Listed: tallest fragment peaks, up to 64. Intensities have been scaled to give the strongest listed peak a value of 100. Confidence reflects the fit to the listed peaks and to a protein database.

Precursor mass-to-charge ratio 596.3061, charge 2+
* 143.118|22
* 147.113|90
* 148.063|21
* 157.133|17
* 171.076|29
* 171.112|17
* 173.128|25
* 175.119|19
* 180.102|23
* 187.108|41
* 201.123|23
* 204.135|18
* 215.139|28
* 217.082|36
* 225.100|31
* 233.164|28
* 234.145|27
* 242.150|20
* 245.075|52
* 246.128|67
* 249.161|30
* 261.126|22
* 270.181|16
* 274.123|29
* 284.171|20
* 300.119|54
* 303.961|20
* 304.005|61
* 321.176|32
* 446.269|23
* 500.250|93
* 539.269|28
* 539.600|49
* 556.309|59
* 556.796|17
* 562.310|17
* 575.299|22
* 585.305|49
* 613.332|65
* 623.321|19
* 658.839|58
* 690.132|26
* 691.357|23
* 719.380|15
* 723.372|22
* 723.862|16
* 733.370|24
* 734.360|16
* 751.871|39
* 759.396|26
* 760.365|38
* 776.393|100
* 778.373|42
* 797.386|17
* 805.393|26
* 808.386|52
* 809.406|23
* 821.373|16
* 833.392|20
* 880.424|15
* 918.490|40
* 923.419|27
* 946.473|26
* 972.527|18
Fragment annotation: 147.113 -> y1, 234.145 -> y2, 562.310 -> y5, 691.357 -> y6, 805.393 -> y7, 918.490 -> y8, 274.123 -> b2, 246.128 -> a2
Rank 1: C(cam)LLNETINSK
Estimated probability: 0.99
Modifications: carbamidomethylation on C1
Chemical formula: C49H86N14O18S
Intensity explained: 15%
Cleavages seen: 6 of 9
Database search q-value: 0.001
Species: Bos taurus
Observed mass: 1190.598 Da

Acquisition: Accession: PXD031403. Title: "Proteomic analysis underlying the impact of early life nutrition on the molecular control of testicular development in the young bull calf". Sample organism: Bos taurus. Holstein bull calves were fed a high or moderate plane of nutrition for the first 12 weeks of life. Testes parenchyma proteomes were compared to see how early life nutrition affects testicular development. Enzyme: trypsin. Acquired on Q Exactive with HCD.